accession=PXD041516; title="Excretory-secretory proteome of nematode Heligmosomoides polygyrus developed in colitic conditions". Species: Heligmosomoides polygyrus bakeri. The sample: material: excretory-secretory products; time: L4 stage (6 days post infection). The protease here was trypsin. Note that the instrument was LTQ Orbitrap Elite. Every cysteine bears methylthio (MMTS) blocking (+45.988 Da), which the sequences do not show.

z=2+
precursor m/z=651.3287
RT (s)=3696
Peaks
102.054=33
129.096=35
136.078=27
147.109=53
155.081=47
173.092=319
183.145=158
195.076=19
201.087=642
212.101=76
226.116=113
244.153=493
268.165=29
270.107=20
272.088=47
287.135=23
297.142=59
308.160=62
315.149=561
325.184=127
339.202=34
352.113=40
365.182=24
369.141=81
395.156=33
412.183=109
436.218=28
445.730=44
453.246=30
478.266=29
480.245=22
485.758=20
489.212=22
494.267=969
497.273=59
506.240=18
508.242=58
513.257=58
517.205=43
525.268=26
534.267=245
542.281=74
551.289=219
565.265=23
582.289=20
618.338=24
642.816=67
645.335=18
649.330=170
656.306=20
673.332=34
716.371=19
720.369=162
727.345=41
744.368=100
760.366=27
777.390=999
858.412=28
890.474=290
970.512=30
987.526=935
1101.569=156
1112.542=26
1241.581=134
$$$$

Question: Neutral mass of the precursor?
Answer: 1300.643 Da = 2 × (m/z − 1.00728).

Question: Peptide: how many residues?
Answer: Number of residues: 13.

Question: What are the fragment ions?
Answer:
y(8): 777.390
y(10)^2+: 494.267
y(10): 987.526
b(2): 201.087
a(2): 173.092
y(9): 890.474
y(11)^2+: 551.289
y(6): 649.330
y(7): 720.369
y(11): 1101.569
b(4): 412.183
NP internal: 212.101
precursor-NH3^2+: 642.816
a(5): 497.273
b(5)-NH3: 508.242
PLGA internal: 339.202
immonium E: 102.054
b(4)-NH3: 395.156
PLGAN internal: 453.246
y(4): 478.266
PLG internal: 268.165
immonium Y: 136.078
y(8)-NH3: 760.366
b(5): 525.268
b(6)-NH3: 565.265
a(3): 287.135
b(6): 582.289
y(10)-NH3^2+: 485.758

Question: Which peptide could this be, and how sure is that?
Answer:
#1 AENPLGANGYAPK (confidence 0.99)

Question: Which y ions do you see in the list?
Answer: y4, y6, y7, y8, y9, y10 and y11.

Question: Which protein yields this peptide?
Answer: Venom allergen/ancylostoma secreted protein-like 10 (G4XWX9), residues 68 to 80.